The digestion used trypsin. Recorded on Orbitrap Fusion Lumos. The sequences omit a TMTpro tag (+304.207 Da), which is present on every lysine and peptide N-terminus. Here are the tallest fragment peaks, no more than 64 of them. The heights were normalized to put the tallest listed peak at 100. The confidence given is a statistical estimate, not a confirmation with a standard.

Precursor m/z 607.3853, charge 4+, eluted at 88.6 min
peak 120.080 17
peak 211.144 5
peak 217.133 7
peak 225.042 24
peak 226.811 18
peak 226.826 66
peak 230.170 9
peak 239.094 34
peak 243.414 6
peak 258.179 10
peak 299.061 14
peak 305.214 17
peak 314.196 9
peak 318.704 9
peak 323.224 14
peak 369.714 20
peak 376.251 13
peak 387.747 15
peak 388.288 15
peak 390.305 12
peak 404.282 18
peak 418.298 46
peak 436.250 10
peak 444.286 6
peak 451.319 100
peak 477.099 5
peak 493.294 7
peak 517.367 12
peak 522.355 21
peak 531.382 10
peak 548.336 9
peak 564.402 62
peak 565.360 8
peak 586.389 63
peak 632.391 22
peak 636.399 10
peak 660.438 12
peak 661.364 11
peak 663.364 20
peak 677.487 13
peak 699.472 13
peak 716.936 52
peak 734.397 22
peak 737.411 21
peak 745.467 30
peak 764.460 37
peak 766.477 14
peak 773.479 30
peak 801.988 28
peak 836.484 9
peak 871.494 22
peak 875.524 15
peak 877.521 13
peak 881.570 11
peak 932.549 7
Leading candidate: LPAIADKDIGFILK, 99%
Modified residues: only the fixed ones
Molecular formula: C96[13C]21H195N19[15N]6O28
Theoretical neutral mass: 2425.5130 Da
Mass error: -0.4 ppm
Explained intensity: 47%
Backbone bonds with an ion: 9 of 13
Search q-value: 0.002
Fragment annotation: 120.080 is immonium F, 305.214 is whole tag, 390.305 is a1, 418.298 is b1, 451.319 is y1, 548.336 is internal-DK, 564.402 is y2, 586.389 is b3, 663.364 is internal-DKD, 677.487 is y3, 699.472 is b4, 716.936 is b8^2+, 734.397 is internal-ADKD, 773.479 is b9^2+, 801.988 is b10^2+, 875.524 is b11^2+, 881.570 is y5